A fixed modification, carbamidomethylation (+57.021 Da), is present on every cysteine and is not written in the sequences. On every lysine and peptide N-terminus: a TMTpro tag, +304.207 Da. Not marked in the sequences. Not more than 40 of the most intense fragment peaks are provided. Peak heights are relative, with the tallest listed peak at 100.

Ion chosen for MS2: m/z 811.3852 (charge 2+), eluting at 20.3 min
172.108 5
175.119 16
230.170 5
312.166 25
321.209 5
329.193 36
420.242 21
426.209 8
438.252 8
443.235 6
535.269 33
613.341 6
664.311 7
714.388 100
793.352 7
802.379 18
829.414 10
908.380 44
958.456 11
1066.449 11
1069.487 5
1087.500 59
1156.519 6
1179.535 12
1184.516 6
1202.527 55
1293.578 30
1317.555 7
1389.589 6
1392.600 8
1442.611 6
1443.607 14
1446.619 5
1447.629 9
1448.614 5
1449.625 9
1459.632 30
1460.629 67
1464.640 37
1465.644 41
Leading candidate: DN(deam)EEDTGLNPGR - 99%
PTMs: deamidation on N2; Molecular formula: C59[13C]7H105N17[15N]2O28; Precursor error: +0.4 ppm; Intensity explained: 66%; Bonds covered: 10 of 11; Protein: Receptor-type tyrosine-protein phosphatase zeta (Ptprz1, B9EKR1); Organism: Mus musculus; Precursor neutral mass: 1620.756 Da; Residues whose order the peaks leave open: P10-G11
Peak annotations: 714.388 = y7, 1087.500 = y10, 1202.527 = y11, 908.380 = b5, 329.193 = y3, 535.269 = b2, 1293.578 = b9, 312.166 = y3-NH3, 420.242 = b1, 802.379 = precursor-H2O^2, 175.119 = y1, 1179.535 = b8, 958.456 = y9, 1066.449 = b7, 829.414 = y8, 426.209 = y4-NH3, 793.352 = b4, 664.311 = b3, 1184.516 = y11-H2O, 613.341 = y6, 443.235 = y4, 1069.487 = y10-H2O

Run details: Sample origin: Mus musculus. Experimental condition: extract: streptavidin-enriched biotinylated proteins; fraction: fraction 1. The digest was prepared with trypsin. Ion dissociation was performed by HCD.